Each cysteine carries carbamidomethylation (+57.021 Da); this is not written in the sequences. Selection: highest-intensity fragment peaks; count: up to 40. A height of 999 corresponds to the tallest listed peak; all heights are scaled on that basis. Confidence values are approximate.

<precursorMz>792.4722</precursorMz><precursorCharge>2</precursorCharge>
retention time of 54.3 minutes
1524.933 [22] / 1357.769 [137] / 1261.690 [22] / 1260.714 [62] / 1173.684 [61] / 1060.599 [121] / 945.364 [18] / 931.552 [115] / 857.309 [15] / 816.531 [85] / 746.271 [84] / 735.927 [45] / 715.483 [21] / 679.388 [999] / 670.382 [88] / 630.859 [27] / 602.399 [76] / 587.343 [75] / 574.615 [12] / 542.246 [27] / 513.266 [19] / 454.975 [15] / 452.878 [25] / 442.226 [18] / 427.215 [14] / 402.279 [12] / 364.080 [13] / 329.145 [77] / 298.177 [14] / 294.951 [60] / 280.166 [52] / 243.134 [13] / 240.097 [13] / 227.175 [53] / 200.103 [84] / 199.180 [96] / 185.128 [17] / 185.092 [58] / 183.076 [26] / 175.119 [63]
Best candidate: ILPSLEDTLSLVKR - near certain
PTMs: none
Chemical formula: C71H126N18O22
Theoretical neutral mass: 1582.9294 Da
Intensity explained: 81%
Cleavages seen: 11 of 13
Protein match: tRNA-dihydrouridine(20) synthase [NAD(P)+]-like (DUS2, Q9NX74)
Position in protein: 158-171
Protein's organism: Homo sapiens
Neutral mass: 1582.930 Da
Explained peaks: 175.119 (y1 +R), 402.279 (y3 +VK), 602.399 (y5 +SL), 715.483 (y6 +L), 816.531 (y7 +T), 931.552 (y8 +D), 1060.599 (y9 +E), 1173.684 (y10 +L), 587.343 (y10++), 1260.714 (y11 +S), 630.859 (y11++), 1357.769 (y12 +P), 679.388 (y12++), 735.927 (y13++ +L), 227.175 (b2 +IL), 670.382 (y12-H2O++), 199.180 (a2), 185.092 (internal PS), 243.134 (internal LE), 280.166 (internal LPS-H2O), 298.177 (internal LPS), 427.215 (internal PSLE), 542.246 (internal PSLED)

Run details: Sampled organism(s): Homo sapiens. Peptides were generated by digestion with trypsin. The method of fragmentation was HCD.